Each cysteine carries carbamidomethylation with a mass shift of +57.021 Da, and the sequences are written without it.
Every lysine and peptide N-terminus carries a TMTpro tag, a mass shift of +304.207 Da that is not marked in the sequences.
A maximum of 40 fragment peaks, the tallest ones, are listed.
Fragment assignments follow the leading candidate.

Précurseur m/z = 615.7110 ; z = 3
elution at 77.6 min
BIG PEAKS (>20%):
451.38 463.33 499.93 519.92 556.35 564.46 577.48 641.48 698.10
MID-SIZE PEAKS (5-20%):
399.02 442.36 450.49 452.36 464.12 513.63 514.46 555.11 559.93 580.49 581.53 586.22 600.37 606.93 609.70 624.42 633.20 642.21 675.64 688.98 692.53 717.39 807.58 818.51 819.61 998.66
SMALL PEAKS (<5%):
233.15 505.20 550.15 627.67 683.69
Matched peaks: 399.02 is b4++ | 442.36 is b1 | 451.38 is y1 | 452.36 is y1 isotope | 463.33 is b5++ | 519.92 is b6++ | 564.46 is y2 | 577.48 is b7++ | 641.48 is b8++ | 688.98 is b9-H2O++ | 692.53 is y3 | 698.10 is b9++ | 807.58 is y4
Best match: HLQLELDQLK
Confidence: firm, 99%
Formula: C71[13C]14H143N17[15N]4O23 | Theoretical neutral mass: 1844.1017 Da | Precursor mass error: +5.1 ppm | Intensity explained: 61% | Backbone bonds with an ion: 7 of 9 | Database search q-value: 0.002 | Neutral mass: 1844.111 Da | Cleavage: one end was not made by the enzyme

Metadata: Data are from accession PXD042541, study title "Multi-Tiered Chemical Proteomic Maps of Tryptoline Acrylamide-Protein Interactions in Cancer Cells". Biological source: Homo sapiens. Human cancer cells treated with alkynylated stereoprobes; labelled proteins enriched and analysed by multiplexed chemoproteomic LC-MS/MS on Orbitrap Fusion/Eclipse. Conditions of this sample: strain: Ramos; material: cells. Digestion enzyme: trypsin. The fragments were produced by CID. Low-resolution MS/MS; allow 0.5 m/z on fragment masses.